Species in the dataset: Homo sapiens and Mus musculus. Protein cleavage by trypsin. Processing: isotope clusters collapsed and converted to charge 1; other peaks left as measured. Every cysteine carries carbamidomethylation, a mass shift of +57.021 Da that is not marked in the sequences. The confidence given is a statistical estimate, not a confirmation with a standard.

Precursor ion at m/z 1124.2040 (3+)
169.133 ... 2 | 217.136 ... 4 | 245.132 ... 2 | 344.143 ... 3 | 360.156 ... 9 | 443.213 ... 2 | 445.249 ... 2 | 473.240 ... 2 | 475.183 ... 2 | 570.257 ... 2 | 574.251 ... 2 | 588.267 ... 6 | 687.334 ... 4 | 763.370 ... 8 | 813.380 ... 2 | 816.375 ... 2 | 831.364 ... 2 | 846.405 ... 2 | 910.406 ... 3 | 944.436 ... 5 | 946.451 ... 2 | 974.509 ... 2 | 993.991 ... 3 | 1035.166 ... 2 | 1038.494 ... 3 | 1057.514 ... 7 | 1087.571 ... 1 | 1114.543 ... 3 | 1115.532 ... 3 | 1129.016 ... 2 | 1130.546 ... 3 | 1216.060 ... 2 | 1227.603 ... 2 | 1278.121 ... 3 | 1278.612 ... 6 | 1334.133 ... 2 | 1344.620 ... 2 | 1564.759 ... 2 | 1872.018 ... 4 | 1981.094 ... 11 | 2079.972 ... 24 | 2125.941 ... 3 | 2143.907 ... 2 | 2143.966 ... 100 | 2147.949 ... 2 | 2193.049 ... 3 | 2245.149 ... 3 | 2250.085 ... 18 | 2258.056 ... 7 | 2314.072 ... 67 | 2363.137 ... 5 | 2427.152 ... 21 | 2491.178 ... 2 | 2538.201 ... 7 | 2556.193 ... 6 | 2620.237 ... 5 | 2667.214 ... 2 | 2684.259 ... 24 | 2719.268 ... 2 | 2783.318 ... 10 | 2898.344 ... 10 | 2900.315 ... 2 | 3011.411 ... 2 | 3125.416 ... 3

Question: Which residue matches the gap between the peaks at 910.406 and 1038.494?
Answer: The interval measures 128.088 and matches lysine (K), residue mass 128.095.

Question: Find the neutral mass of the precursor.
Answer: By the relation M = (m/z − 1.00728) × 3, M is 3369.590 Da.

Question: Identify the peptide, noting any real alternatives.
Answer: LMDLDVEQLGIPEQEYSCVIKM[Oxidation]PSGEFAR, firm, 99%

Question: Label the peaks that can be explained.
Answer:
| m/z | ion |
|---|---|
| 763.370 | y7 |
| 910.406 | y8 |
| 1038.494 | y9 |
| 2143.966 | y18 |
| 1129.016 | y19++ |
| 2314.072 | y20 |
| 2427.152 | y21 |
| 1278.121 | y22++ |
| 2684.259 | y23 |
| 2783.318 | y24 |
| 2898.344 | y25 |
| 3011.411 | y26 |
| 245.132 | b2 |
| 360.156 | b3 |
| 473.240 | b4 |
| 588.267 | b5 |
| 687.334 | b6 |
| 816.375 | b7 |
| 944.436 | b8 |
| 1057.514 | b9 |
| 1114.543 | b10 |
| 3125.416 | b27 |
| 846.405 | y8-CH4SO |
| 2079.972 | y18-CH4SO |
| 2125.941 | y18-H2O |
| 2193.049 | y19-CH4SO |
| 2250.085 | y20-CH4SO |
| 2538.201 | y22-NH3 |
| 2667.214 | y23-NH3 |
| 1334.133 | y23-NH3++ |
| 570.257 | b5-H2O |
| 1564.759 | b14-NH3 |
| 1344.620 | b23-NH3++ |
| 217.136 | a2 |
| 344.143 | int. DLD |
| 443.213 | int. DLDV |
| 475.183 | int. MDLD |
| 1278.612 | y22++ isotope |

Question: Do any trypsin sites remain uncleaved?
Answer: 1 missed, following K21.

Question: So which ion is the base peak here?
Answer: The identity of the m/z 2143.966 peak is y18: the last 18 residues (PEQEYSCVIKMPSGEFAR), charge 1+.